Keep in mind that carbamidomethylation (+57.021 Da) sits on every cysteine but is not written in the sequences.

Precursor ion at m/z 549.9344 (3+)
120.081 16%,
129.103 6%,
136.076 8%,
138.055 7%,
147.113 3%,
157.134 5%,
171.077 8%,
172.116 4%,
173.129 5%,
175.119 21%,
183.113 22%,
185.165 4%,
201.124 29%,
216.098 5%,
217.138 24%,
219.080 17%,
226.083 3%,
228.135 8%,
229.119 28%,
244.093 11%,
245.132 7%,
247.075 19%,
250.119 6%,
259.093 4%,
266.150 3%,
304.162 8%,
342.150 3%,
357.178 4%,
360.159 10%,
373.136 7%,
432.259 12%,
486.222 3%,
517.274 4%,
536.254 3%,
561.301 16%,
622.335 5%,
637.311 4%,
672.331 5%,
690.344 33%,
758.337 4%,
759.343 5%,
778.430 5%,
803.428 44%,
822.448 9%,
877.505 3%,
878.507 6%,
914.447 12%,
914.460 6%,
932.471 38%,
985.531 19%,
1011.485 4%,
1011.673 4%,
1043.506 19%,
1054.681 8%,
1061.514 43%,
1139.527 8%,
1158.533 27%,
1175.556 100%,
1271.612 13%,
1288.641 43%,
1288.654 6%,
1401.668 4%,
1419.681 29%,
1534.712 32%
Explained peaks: {"175.119": "y(1) +R", "304.162": "y(2) +E", "432.259": "y(3) +K", "561.301": "y(4) +E", "690.344": "y(5) +E", "803.428": "y(6) +L", "932.471": "y(7) +E", "1061.514": "y(8) +E", "1175.556": "y(9) +N", "1288.641": "y(10) +L", "1419.681": "y(11) +M", "1534.712": "y(12) +D", "229.119": "b(2) +LD", "360.159": "b(3) +M", "672.331": "y(5)-H2O", "914.460": "y(7)-H2O", "1043.506": "y(8)-H2O", "1158.533": "y(9)-NH3", "1271.612": "y(10)-NH3", "1401.668": "y(11)-H2O", "759.343": "y(12)-NH3(2+)", "342.150": "b(3)-H2O", "201.124": "a(2)", "216.098": "int NE-CO", "217.138": "int ML-CO", "219.080": "int DM-CO", "226.083": "int NE-H2O", "228.135": "int LN", "244.093": "int NE", "245.132": "int ML", "247.075": "int DM", "259.093": "int EE", "357.178": "int LNE", "373.136": "int NEE", "486.222": "int LNEE"}
Peptide candidates:
1. LDMLNEELEEKER 99%
Chemical formula: C68H114N18O27S; Calculated monoisotopic mass: 1646.7822 Da; Error: -0.5 ppm; Explained intensity: 77%; Bond coverage: 12 of 12; Organism: Enterobacter cloacae; Measured neutral mass: 1646.781 Da

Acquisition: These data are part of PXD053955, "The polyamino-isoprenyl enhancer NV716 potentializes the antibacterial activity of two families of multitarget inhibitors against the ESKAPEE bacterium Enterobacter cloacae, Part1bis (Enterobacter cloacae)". The sample was prepared from Enterobacter cloacae. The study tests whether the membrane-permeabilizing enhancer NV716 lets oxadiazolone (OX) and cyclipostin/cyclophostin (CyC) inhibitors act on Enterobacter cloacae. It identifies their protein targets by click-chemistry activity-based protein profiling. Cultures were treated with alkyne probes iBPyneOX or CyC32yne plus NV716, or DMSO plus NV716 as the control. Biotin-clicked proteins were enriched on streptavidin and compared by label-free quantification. Sample details: strain: ATCC 23355; material: cell lysate; extract: streptavidin enrichment of click-labelled proteins. For digestion, trypsin was used. What were the spectra measured on? Q Exactive Plus. Processing: isotope clusters collapsed and converted to charge 1; other peaks left as measured.